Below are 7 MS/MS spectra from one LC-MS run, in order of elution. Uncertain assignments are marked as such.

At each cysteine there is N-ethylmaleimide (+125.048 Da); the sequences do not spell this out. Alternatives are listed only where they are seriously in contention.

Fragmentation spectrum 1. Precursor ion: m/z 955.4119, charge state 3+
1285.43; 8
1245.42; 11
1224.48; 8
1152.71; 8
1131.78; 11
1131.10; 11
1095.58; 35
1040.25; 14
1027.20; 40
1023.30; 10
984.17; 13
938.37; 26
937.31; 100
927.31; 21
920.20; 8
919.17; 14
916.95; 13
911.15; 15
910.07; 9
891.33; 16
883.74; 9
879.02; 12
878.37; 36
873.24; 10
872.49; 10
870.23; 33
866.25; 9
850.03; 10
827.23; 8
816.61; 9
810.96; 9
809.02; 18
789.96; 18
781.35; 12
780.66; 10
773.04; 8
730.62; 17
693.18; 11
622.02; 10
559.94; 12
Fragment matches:
1027.20,y18++
878.37,y23+++
1095.58,y19++
870.23,b16++
927.31,b17++
789.96,y13++
916.95,y24+++
1245.42,b23++
1131.10,y20++
816.61,y21+++
1285.43,b12
1152.71,b21++
Peptide: DDADWAHGDSSQPEQVDHTLVGQCK via the M+1 peak
Certainty: probable, 90%

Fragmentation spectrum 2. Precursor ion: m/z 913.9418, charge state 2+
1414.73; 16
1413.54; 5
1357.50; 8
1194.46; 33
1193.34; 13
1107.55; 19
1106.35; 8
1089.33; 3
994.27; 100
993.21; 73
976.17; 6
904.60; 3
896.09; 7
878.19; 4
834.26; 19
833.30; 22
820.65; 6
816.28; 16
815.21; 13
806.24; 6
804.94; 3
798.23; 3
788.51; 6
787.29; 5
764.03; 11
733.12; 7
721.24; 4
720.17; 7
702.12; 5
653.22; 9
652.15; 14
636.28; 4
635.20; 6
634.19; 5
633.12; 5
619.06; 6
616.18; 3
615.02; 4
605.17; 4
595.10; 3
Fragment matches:
993.21,y8
833.30,b8
816.28,b8-NH3
1193.34,y10
815.21,b8-H2O
764.03,y13++
1106.35,y9
720.17,b7
733.12,y6
896.09,y7
619.06,y5
976.17,y8-NH3
633.12,b6
702.12,b7-H2O
1413.54,y12
615.02,b6-H2O
878.19,y7-H2O
721.24,b7 isotope
605.17,a6
1089.33,y9-NH3
Peptide: GELLGYSLPYNTNNDR via the M+1 peak
Certainty: confident, 99%

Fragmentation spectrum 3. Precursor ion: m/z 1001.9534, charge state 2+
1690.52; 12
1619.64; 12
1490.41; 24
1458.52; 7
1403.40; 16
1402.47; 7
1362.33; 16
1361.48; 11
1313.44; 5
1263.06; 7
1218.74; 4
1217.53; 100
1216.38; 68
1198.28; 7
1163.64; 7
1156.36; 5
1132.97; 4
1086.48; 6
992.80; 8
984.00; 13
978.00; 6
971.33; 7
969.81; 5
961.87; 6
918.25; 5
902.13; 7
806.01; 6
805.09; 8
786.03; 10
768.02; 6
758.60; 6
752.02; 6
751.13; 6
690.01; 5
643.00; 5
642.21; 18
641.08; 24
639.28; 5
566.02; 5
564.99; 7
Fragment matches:
1216.38,y10
786.03,b7
805.09,y6
1402.47,y11
1198.28,y10-H2O
918.25,y7
690.01,y5
Peptide: QAIAESWPNSLDDTCAR via the M+1 peak
Certainty: probable, 85%

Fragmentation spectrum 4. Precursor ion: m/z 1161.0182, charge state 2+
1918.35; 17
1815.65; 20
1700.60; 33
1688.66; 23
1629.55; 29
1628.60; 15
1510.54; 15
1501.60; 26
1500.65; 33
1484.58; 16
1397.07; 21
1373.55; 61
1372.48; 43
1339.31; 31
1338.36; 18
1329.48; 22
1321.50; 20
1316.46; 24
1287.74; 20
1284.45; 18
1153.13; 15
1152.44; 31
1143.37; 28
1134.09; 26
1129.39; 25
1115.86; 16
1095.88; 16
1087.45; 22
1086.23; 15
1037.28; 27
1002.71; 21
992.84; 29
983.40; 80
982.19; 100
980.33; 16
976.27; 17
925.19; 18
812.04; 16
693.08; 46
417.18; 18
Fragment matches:
982.19,y8
1372.48,y12
1500.65,y13
1152.44,y10
992.84,y18++
1501.60,y13 isotope
1321.50,b13-NH3
1338.36,b13
925.19,y7
1628.60,y14
Peptide: GYDGLDAQQGYGIGNNMYDIR via the M+1 peak
Certainty: likely, 70%
Next best: GYDGLDAQQGYGIGN(+0.98)NMYDIR [unlikely, 5%]; GYDGLDAQQGYGIGNN(+0.98)MYDIR [unlikely, 5%]

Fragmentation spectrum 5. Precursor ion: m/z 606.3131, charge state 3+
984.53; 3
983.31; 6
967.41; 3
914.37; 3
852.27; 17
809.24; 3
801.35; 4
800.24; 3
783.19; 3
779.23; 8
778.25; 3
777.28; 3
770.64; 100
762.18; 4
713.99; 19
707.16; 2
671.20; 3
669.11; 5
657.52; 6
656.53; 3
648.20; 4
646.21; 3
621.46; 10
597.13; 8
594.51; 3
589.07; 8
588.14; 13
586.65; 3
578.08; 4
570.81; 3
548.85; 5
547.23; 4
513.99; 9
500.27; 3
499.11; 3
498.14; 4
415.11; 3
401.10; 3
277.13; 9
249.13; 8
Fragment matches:
770.64,y13++
713.99,y12++
852.27,y14++
621.46,y10++
277.13,b2
513.99,y13+++
249.13,a2
Peptide: IYLNAMDIVNPPYHR via the M+1 peak
Certainty: confident, 99%

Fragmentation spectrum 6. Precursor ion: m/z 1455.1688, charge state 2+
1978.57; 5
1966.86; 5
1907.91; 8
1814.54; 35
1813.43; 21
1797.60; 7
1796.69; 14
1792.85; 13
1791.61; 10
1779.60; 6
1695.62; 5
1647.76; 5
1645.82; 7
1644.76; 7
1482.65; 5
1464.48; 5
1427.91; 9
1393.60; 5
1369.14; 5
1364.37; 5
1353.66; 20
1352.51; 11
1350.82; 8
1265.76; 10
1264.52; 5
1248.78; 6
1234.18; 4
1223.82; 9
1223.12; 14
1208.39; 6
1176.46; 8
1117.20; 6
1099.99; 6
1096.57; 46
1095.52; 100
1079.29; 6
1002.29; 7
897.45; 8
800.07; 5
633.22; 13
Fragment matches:
1095.52,y10
1096.57,y10 isotope
1813.43,b16
1796.69,b16-NH3
1223.12,y22++
633.22,y6
1352.51,y13
1265.76,y12
1791.61,y16
897.45,y8
1645.82,y15 isotope
1797.60,b16-NH3 isotope
1002.29,b9
1644.76,y15
1117.20,b10
1208.39,y11
800.07,b7-NH3
1464.48,y14-NH3
1264.52,b11
Peptide: YGENPQQNADFYESGIPTTYSIAQSK via the M+1 peak
Certainty: probable, 90%

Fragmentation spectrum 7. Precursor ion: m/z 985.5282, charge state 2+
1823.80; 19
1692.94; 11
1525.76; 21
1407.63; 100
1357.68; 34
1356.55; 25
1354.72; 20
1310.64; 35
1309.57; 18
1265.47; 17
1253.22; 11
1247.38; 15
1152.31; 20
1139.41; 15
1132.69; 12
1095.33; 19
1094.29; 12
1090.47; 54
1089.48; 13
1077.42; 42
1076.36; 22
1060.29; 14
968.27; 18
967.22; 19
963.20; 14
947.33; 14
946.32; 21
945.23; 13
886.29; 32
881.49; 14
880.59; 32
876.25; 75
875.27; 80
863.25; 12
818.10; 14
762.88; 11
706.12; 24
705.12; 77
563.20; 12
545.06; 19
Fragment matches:
875.27,y8
705.12,y6
1077.42,b10-NH3
880.59,b8
886.29,y16++
706.12,y6 isotope
1076.36,b10-H2O
545.06,y10++
1309.57,y12
818.10,y7
963.20,b9-H2O
881.49,b8 isotope
1089.48,y10
1094.29,b10
863.25,b8-NH3
762.88,y14++
Peptide: VVFVSQGYTIGLGEQLMK via the M+1 peak
Certainty: probable, 85%

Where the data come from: Proteins were subjected to digestion with trypsin. The fragmentation method was CID, and the measurements were made on Orbitrap Fusion Lumos. Fragment tolerance: 0.5 m/z.